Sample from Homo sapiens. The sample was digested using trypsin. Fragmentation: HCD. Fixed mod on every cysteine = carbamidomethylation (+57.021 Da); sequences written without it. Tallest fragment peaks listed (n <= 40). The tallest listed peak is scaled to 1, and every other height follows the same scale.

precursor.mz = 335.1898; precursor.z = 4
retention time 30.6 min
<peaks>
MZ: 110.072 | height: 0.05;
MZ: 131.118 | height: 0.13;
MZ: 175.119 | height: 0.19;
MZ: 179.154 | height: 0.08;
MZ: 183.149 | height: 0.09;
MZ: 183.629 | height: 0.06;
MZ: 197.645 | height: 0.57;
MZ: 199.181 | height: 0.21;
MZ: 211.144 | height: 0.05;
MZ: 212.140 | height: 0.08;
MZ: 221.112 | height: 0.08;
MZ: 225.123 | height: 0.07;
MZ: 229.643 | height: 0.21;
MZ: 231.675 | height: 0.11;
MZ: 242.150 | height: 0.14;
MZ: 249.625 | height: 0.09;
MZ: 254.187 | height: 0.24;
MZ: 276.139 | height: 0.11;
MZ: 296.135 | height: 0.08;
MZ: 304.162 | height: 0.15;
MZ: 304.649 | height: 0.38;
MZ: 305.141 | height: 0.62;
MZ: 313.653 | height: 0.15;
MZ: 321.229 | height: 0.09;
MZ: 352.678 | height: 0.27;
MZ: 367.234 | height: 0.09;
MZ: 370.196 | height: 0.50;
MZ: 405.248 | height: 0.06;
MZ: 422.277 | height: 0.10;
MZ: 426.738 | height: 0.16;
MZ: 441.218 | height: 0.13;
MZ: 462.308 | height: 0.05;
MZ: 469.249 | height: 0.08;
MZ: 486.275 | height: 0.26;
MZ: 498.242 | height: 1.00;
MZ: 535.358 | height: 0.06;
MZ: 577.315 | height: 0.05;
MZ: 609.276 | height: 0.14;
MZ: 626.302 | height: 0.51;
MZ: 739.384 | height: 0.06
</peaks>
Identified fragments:
110.072 → imm. H
175.119 → y1
183.149 → int. PI-CO
211.144 → int. PI
212.140 → b2-CH4SO
221.112 → y3^2+
242.150 → int. LQ
249.625 → y4^2+
276.139 → b2
304.162 → y2
304.649 → y5-H2O^2+
305.141 → y5-NH3^2+
313.653 → y5^2+
370.196 → y6^2+
422.277 → b4-CH4SO
426.738 → y7^2+
441.218 → y3
469.249 → b4-NH3
486.275 → b4
498.242 → y4
535.358 → b5-CH4SO
609.276 → y5-NH3
626.302 → y5
739.384 → y6
Best match: M[+15.9949]KPILLQGHER - very high
Mods: oxidation on M1 | Chemical formula: C58H100N18O16S | Calculated mass: 1336.7285 Da | Share of listed intensity explained: 69% | Source protein: Eukaryotic translation initiation factor 3 subunit I (EIF3I, Q13347) | Species: Homo sapiens | Measured neutral mass: 1336.730 Da | Order taken from the database: M1-K2, P3-I4